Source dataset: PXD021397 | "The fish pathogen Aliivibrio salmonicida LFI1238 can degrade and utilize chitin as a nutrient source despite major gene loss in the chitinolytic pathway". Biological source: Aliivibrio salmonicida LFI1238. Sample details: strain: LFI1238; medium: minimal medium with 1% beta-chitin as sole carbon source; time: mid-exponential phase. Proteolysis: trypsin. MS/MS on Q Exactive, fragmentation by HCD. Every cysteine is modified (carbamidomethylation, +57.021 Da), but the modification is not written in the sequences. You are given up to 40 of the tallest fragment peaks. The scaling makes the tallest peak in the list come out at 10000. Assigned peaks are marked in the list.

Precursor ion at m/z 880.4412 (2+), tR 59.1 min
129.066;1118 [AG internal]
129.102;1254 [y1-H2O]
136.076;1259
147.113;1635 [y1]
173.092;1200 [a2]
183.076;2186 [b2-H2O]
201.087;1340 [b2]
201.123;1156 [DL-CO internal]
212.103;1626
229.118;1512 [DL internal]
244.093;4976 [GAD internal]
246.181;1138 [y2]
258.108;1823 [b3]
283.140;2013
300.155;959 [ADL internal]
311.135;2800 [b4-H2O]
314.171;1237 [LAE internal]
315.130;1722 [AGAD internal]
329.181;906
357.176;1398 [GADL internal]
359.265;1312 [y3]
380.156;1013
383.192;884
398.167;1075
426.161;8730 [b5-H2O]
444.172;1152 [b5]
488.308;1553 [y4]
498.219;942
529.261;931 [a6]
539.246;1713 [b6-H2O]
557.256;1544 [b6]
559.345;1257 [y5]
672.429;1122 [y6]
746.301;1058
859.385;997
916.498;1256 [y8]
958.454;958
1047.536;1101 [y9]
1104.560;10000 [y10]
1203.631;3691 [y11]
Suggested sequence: EAGADLVGMEDLAELVK [firm, 99%]
Formula: C75H126N18O28S; Precursor mass error: -1.8 ppm; Cleavages seen: 13 of 16; Species: Aliivibrio salmonicida